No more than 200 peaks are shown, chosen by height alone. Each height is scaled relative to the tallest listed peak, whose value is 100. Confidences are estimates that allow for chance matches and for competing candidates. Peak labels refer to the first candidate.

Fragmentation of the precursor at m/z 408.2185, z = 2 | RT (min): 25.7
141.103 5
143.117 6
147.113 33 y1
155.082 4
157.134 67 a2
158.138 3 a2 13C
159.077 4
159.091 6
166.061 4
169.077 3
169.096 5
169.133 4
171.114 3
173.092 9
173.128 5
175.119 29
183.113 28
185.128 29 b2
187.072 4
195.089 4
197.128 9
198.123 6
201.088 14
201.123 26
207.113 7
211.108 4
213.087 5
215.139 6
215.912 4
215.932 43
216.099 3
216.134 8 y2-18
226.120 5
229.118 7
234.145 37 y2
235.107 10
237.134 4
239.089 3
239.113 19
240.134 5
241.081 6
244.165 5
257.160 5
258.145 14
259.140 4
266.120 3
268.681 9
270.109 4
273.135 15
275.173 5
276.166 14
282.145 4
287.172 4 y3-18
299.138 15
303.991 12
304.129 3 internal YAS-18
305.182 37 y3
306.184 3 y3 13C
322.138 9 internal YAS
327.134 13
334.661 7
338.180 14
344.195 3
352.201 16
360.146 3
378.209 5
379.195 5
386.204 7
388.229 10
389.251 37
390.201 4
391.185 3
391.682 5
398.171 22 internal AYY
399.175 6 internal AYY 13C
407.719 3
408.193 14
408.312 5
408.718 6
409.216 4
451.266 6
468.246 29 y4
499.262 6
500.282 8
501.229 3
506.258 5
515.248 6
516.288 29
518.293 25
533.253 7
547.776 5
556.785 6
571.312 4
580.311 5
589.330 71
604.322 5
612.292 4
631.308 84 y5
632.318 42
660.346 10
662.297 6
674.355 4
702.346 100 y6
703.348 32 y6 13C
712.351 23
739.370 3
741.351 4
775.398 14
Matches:
1. IAYYASK [99%]
Precursor mass error: -0.1 ppm; Intensity explained: 36%; Cleavages seen: 6 of 6; From protein: Transmembrane protein 230 (TMEM230, Q5E975); Residues: 99-105; Taxon: Bos taurus; Precursor neutral mass: 814.422 Da

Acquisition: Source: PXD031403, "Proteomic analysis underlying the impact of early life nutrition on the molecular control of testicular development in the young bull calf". Taxon: Bos taurus. Recorded for this sample: material: testes parenchyma. Proteolytic enzyme: trypsin. Fragmentation: HCD; instrument: Q Exactive.